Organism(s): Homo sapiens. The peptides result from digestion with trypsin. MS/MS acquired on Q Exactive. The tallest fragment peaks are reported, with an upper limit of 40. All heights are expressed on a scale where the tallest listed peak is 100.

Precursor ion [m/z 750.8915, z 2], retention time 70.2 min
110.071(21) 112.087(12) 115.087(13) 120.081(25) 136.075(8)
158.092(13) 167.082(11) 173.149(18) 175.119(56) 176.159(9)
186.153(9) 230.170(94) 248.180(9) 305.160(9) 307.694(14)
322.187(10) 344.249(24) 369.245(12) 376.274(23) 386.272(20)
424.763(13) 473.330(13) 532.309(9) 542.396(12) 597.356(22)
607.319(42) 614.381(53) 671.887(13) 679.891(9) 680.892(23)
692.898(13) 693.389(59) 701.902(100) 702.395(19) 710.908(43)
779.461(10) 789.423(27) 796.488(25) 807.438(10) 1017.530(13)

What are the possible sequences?
(tmt)-RIDIS(ph)PSTFR (99%)

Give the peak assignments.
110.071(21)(none) 112.087(12)(immonium R-NH3) 115.087(13)(none) 120.081(25)(immonium F) 136.075(8)(none)
158.092(13)(y1-NH3) 167.082(11)(none) 173.149(18)(none) 175.119(56)(y1) 176.159(9)(none)
186.153(9)(none) 230.170(94)(cleaved tag) 248.180(9)(none) 305.160(9)(y2-NH3) 307.694(14)(none)
322.187(10)(y2) 344.249(24)(none) 369.245(12)(none) 376.274(23)(none) 386.272(20)(b1)
424.763(13)(none) 473.330(13)(none) 532.309(9)(none) 542.396(12)(none) 597.356(22)(b3-NH3)
607.319(42)(y5) 614.381(53)(b3) 671.887(13)(none) 679.891(9)(none) 680.892(23)(none)
692.898(13)(none) 693.389(59)(none) 701.902(100)(precursor-H3PO4++) 702.395(19)(none) 710.908(43)(none)
779.461(10)(none) 789.423(27)(y7-H3PO4) 796.488(25)(b5-H3PO4) 807.438(10)(none) 1017.530(13)(y9-H3PO4)

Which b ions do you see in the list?
b1 and b3.

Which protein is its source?
Thyroid hormone receptor-associated protein 3 (THRAP3, Q9Y2W1), residues 678 to 687.

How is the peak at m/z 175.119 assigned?
Assignment for m/z 175.119: y1, i.e. the last residue (R), charge 1+.